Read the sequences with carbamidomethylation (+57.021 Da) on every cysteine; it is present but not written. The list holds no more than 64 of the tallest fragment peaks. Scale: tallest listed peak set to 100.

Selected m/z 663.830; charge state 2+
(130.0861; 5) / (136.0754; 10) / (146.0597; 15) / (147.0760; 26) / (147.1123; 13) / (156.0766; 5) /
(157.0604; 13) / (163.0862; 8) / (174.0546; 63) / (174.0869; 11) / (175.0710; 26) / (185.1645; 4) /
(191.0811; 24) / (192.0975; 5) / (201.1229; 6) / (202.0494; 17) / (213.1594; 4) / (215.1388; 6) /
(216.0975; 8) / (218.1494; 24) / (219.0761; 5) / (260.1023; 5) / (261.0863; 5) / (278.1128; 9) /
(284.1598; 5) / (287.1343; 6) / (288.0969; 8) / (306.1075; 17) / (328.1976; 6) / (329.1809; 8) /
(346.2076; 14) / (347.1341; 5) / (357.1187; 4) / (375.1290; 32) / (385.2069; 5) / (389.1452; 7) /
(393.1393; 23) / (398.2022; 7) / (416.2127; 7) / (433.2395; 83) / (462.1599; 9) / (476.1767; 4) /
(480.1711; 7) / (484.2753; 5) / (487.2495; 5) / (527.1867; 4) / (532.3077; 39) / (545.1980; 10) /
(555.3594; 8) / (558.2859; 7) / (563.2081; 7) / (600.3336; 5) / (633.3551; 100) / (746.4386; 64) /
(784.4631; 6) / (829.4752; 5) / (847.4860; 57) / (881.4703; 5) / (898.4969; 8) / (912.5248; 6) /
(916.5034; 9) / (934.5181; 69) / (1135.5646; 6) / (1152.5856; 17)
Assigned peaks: y6 at 633.3551 | y4 at 433.2395 | y9 at 934.5181 | y7 at 746.4386 | y8 at 847.4860 | y5 at 532.3077 | b3-H2O at 375.1290 | b2 at 175.0710 | a2 at 147.0760 | y2 at 218.1494 | b3 at 393.1393 | y10 at 1152.5856 | int(SW(diox)) at 306.1075 | y3 at 346.2076 | y1 at 147.1123 | b2-H2O at 157.0604 | b4-H2O at 462.1599 | y9-H2O at 916.5034 | int(SW(diox)-CO) at 278.1128 | int(SW(diox)-H2O) at 288.0969 | int(SQ) at 216.0975 | y3-NH3 at 329.1809 | y4-NH3 at 416.2127 | b4 at 480.1711 | b5-H2O at 563.2081 | y2-NH3 at 201.1229 | int(TL) at 215.1388 | y3-H2O at 328.1976 | y10-NH3 at 1135.5646 | int(SQA) at 287.1343 | y1-NH3 at 130.0861 | y8-H2O at 829.4752
Possible identities:
1) SSW(diox)STLTVSQAK	90%
Mods: dioxidation on W3
Cleavages seen: 10 of 11
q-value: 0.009
Species: Mus musculus

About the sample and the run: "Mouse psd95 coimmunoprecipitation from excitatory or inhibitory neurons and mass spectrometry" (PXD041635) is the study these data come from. organism=Mus musculus. The sample: genotype: PSD95-GFP knock-in, Cre in vGAT inhibitory neurons; neuron type: inhibitory; extract: GFP nanobody pull-down of PSD95 complexes. Proteins were proteolysed with trypsin. Which instrument and fragmentation? LTQ and HCD.